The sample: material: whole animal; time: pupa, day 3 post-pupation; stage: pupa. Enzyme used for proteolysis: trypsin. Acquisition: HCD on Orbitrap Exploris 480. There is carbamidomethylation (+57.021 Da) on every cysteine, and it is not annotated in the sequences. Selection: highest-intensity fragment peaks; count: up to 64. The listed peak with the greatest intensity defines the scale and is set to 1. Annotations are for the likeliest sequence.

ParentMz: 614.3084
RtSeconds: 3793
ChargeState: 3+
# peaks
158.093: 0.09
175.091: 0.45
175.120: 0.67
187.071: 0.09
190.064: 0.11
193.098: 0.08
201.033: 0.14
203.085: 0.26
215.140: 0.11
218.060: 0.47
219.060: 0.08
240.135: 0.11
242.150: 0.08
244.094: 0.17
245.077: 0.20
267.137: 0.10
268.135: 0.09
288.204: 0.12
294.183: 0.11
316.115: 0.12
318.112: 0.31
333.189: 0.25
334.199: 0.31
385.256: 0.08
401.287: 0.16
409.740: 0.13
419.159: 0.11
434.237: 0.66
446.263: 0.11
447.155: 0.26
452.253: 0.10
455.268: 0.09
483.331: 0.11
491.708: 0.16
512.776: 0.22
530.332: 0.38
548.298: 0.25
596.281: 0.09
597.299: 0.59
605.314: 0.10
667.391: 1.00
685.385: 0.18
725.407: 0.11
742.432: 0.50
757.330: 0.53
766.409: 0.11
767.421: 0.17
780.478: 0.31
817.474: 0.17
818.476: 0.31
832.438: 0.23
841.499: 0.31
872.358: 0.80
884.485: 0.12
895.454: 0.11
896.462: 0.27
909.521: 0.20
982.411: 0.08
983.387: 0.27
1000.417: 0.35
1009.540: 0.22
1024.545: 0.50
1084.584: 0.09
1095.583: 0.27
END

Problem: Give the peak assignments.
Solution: y1-NH3 (158.093), y1 (175.120), int(LQ) (242.150), int(QD) (244.094), y3 (333.189), b6-H2O++ (334.199), y4 (434.237), b4 (483.331), y8-H2O++ (491.708), y5 (597.299), b6-H2O (667.391), b7-NH3 (725.407), b7 (742.432), y6 (757.330), b8 (841.499), y7 (872.358), y8-H2O (982.411), y8-NH3 (983.387), y8 (1000.417), b10 (1084.584)

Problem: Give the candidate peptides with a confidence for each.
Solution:
  KLLQMAGVQDCYTSAR (prob. 99%)
Probably mixed in: MADEIHEIIR, charge 2, m/z 613.82; its peaks: b2 (203.085), y2 (288.204), b3 (318.112), y3 (401.287), b4 (447.155), y4 (530.332), y6 (780.478), y7 (909.521), y8 (1024.545), y9 (1095.583)